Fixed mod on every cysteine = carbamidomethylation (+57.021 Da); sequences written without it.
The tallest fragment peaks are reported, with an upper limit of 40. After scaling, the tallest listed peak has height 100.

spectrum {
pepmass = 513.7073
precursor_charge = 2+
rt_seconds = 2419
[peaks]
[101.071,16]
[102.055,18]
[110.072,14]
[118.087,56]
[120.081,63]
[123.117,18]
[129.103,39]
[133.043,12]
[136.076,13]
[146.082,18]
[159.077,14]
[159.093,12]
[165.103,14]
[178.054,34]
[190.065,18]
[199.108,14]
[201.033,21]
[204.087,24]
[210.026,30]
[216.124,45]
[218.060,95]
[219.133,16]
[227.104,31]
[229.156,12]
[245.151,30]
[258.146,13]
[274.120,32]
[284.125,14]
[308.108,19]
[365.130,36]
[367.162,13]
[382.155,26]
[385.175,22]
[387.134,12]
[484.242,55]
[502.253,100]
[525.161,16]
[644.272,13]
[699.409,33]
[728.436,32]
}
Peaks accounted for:
ion	m/z
y(1) +V	118.087
y(2) +T	219.133
y(5) +PEG	502.253
b(2) +GC	218.060
b(3) +F	365.130
b(4) +C	525.161
y(3)-H2O	258.146
y(5)-H2O	484.242
y(6)-H2O	644.272
a(2)	190.065
GT internal	159.077
PE-CO internal	199.108
PE internal	227.104
PEG internal	284.125
CF internal	308.108
PEGT internal	385.175
CPE internal	387.134
imm(E)	102.055
imm(F)	120.081
imm(C(cam))	133.043
Call: GCFCPEGTV [almost certain, 99%]
Mods: only the fixed ones
Formula: C42H63N11O15S2
Share of listed intensity explained: 57%
Backbone bonds with an ion: 5 of 8
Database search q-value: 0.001
Measured neutral mass: 1025.400 Da
Order not shown by the fragments: G1-C2, P5-G7

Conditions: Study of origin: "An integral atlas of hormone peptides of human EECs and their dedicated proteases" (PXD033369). This sample is of Homo sapiens origin. Experimental condition: genotype: wild type. Digestion: none; peptides measured without protease treatment. Data acquired on Orbitrap Exploris 480.